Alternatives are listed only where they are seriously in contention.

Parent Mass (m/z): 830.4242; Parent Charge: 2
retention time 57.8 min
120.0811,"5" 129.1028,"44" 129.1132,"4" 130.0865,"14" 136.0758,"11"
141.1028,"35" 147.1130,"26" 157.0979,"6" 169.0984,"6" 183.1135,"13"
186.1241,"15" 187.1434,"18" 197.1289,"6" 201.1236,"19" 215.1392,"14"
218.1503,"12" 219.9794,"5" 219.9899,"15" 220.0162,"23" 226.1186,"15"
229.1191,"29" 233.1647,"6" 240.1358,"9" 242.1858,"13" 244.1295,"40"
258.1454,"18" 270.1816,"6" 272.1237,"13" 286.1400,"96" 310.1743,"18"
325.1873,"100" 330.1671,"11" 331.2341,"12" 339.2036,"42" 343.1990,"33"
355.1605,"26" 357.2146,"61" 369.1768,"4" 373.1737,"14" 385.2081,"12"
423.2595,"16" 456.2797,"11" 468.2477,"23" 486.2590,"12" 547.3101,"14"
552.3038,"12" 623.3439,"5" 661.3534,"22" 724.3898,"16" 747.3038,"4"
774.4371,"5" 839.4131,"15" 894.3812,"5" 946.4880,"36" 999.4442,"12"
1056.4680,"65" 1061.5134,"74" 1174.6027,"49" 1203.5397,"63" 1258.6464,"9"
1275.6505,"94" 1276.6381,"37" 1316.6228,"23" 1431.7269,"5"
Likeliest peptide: IDGVTLDDGLNSELAK
How sure: 99%
Lower-ranked matches: none close
Elemental formula: C70H118N18O28 | Calculated mass: 1658.8363 Da | Error: -1.5 ppm | Matched intensity: 48% | Bond coverage: 12 of 15 | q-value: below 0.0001 | Protein: Probable elongation factor 1-delta (eEF1delta, Q9VL18) | Position in protein: 57-72 | Species: Drosophila melanogaster | Residues whose order the peaks leave open: I1-D2, D8-G9, S12-E13
Peaks accounted for:
y1-H2O: 129.10
y1-NH3: 130.09
y1: 147.11
a2: 201.12
y2: 218.15
b2: 229.12
a3: 258.15
int DGV: 272.12
b3: 286.14
int TLD: 330.17
y3: 331.23
a4: 357.21
int DGVT: 373.17
b4: 385.21
b5-H2O: 468.25
b5: 486.26
y5: 547.31
y6: 661.35
y7: 774.44
y9: 946.49
y10: 1061.51
y11: 1174.60
y12: 1275.65
y14: 1431.73

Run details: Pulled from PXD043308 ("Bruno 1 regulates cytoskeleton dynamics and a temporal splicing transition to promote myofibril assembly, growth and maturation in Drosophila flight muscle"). The sample comes from Drosophila melanogaster. Experimental condition: material: flight muscle. Cleavage enzyme: trypsin. Spectra were recorded on Q Exactive HF using HCD fragmentation.